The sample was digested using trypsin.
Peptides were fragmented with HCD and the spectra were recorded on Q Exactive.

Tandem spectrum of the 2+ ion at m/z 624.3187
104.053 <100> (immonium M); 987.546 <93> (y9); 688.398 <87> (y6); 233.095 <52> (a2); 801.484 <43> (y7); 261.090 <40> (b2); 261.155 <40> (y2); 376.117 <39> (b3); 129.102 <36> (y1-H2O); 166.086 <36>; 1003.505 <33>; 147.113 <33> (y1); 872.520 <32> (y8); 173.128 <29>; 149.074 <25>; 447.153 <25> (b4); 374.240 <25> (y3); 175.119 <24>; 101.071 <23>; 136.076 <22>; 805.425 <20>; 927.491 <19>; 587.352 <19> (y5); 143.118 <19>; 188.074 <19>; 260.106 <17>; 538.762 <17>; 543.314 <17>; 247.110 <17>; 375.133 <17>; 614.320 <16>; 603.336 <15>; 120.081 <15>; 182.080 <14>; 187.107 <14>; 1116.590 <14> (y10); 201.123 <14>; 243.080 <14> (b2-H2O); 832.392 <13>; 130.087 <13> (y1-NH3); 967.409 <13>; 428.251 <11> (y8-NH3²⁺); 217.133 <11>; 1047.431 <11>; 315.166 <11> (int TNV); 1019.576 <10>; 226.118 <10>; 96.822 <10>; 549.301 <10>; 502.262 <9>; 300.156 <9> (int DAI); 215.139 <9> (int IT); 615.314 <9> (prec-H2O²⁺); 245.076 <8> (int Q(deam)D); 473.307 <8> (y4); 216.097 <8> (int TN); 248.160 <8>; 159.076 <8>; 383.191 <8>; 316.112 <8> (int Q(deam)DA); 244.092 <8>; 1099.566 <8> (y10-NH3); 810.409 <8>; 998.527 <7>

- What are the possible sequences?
  MQ(deam)DAITNVINK
Certainty: 99%

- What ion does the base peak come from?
  Identity of m/z 104.053: immonium M - the immonium ion of methionine.